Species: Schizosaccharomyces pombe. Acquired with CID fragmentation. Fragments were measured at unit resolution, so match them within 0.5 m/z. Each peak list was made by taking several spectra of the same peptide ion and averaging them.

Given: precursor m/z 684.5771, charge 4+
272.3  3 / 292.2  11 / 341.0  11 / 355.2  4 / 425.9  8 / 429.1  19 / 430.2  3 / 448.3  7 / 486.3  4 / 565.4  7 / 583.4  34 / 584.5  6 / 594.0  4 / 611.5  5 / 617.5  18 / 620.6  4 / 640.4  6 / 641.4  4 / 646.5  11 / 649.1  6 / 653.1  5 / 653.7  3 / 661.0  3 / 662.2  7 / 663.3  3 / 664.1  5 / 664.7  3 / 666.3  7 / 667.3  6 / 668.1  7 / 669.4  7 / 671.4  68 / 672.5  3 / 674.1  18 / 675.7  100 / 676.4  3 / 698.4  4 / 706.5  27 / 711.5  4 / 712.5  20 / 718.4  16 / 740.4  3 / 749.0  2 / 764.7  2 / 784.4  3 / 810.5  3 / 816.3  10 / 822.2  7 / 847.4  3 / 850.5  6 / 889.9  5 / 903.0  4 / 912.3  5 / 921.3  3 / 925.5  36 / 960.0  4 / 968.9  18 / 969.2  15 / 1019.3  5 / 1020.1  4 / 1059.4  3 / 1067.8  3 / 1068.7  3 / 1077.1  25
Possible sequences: {"HELQSSNVENTTVSHDASTDPTLPR": 0.90}
Modified residues: none
Chemical formula: C112H179N35O45
Calculated monoisotopic mass: 2734.2794 Da
Cleavages seen: 7 of 24
From protein: DNA-directed RNA polymerase II subunit RPB9 (rpb9, O74635)
Protein positions: 46-70
Organism: Schizosaccharomyces pombe
Order taken from the database: H1-T11, T12-D16, T19-D20, T22-L23, P24-R25
Peak assignments:
| m/z | ion |
|---|---|
| 925.5 | b17 2+ |
| 583.4 | y5 |
| 1077.1 | b20 2+ |
| 617.5 | b17 3+ |
| 968.9 | b18 2+ |
| 718.4 | b20 3+ |
| 292.2 | y5 2+ |
| 646.5 | b18 3+ |
| 584.5 | y5 iso1 |
| 889.9 | b16 2+ |
| 486.3 | y4 |
| 272.3 | y2 |
| 749.0 | y14 2+ |